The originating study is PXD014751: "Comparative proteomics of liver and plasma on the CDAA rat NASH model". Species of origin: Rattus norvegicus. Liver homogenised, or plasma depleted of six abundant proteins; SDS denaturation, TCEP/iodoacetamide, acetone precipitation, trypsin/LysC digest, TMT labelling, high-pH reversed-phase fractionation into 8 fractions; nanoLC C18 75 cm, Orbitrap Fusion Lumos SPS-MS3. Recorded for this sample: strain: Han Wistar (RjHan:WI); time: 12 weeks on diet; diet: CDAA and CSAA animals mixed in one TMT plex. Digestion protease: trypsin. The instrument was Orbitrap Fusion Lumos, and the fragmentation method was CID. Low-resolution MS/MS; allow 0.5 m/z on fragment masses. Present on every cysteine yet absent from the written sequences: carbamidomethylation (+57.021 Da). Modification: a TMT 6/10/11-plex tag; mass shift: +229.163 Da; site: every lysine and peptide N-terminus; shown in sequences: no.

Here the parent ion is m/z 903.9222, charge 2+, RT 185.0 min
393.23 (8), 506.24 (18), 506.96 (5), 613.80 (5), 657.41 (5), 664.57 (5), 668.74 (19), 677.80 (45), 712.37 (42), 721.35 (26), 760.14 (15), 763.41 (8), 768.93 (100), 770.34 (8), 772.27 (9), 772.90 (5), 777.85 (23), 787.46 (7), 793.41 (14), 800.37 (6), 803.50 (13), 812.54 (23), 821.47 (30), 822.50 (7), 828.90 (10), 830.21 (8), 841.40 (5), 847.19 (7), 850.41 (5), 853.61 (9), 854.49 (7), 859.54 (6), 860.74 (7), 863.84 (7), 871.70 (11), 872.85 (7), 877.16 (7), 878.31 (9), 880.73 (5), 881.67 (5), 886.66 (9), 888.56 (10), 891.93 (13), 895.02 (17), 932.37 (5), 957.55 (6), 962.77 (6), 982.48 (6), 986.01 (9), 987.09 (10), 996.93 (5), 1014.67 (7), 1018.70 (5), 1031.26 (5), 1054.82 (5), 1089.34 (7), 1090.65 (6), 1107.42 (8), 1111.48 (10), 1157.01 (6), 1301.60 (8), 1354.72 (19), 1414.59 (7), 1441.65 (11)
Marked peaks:
ion	m/z
b1+	393.23
b2+	506.24
b5+	793.41
b6+	850.41
p-H2O++	895.02
b9+	1111.48
y13+	1301.60
b11+	1354.72
y14+	1414.59
b12+	1441.65
Call: YIGTEGGGM[Oxidation]DQSISF (fairly confident)
Modifications: oxidation on M9 | Molecular formula: C75[13C]4H120N17[15N]O28S | Calculated monoisotopic mass: 1805.8345 Da | Bonds covered: 7 of 14 | Neutral mass: 1805.830 Da | Cleavage: one end was not made by the enzyme